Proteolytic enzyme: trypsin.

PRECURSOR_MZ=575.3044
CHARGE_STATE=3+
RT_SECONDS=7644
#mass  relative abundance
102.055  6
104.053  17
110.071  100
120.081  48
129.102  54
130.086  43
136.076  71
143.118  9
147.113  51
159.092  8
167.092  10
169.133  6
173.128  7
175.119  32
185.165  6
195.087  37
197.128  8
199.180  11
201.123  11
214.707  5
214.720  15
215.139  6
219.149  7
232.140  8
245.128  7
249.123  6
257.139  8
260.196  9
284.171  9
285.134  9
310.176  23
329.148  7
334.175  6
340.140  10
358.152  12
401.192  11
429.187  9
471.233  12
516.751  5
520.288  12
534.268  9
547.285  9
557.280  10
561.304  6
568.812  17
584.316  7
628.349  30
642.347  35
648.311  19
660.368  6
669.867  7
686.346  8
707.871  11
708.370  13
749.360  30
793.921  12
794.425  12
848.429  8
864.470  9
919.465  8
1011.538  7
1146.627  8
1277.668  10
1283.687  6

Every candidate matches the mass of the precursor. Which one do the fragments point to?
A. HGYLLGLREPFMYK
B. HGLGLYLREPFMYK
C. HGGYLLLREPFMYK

A (HGYLLGLREPFMYK). Totals of matched b and y ions: 12 for A, 9 for B and 9 for C.

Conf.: near certain, 99%
Fragment ions: 110.07 -> immonium H; 136.08 -> immonium Y; 129.10 -> y1-H2O; 147.11 -> y1; 120.08 -> immonium F; 130.09 -> y1-NH3; 195.09 -> b2; 642.35 -> b11²⁺; 310.18 -> y2; 104.05 -> immonium M; 568.81 -> b10²⁺; 708.37 -> b12²⁺ 13C; 471.23 -> b4; 794.43 -> y13²⁺ 13C; 520.29 -> b9²⁺; 358.15 -> b3; 793.92 -> y13²⁺; 707.87 -> b12²⁺; 340.14 -> b3-H2O; 167.09 -> a2; 245.13 -> int. PF; 584.32 -> b5; 334.18 -> int. GYL; 1283.69 -> b11; 102.06 -> immonium E